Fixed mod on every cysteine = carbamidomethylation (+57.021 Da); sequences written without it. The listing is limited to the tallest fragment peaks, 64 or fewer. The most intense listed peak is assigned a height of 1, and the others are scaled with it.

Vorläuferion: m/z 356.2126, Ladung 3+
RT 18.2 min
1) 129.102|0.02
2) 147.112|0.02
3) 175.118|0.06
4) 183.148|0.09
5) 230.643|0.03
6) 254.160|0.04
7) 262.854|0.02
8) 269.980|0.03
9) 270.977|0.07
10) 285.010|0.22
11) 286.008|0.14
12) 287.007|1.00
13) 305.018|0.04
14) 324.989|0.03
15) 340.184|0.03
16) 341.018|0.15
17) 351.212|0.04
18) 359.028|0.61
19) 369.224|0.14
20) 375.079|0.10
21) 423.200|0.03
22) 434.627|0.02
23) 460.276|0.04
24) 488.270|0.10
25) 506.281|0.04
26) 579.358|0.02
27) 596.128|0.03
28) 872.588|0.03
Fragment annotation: 175.118 -> y1, 369.224 -> y3, 579.358 -> y5, 254.160 -> b2, 351.212 -> b3, 488.270 -> b4, 460.276 -> a4
Assignment: RPPHPLPPR (0.90)
Modified residues: none
Chemical formula: C49H79N17O10
Calculated mass: 1065.6196 Da
Error: -3.4 ppm
Share of listed intensity explained: 14%
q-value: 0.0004
Neutral mass: 1065.616 Da
Stretches of unproven order: R1-P2, P5-L6

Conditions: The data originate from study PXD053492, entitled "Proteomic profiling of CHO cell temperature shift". Derived from Cricetulus griseus. Sample details: strain: CHO-K1 (monoclonal antibody producing); material: cells; medium: SFM-II; treatment: 37 °C (no shift). The protease here was trypsin. Setup: Orbitrap Eclipse, HCD.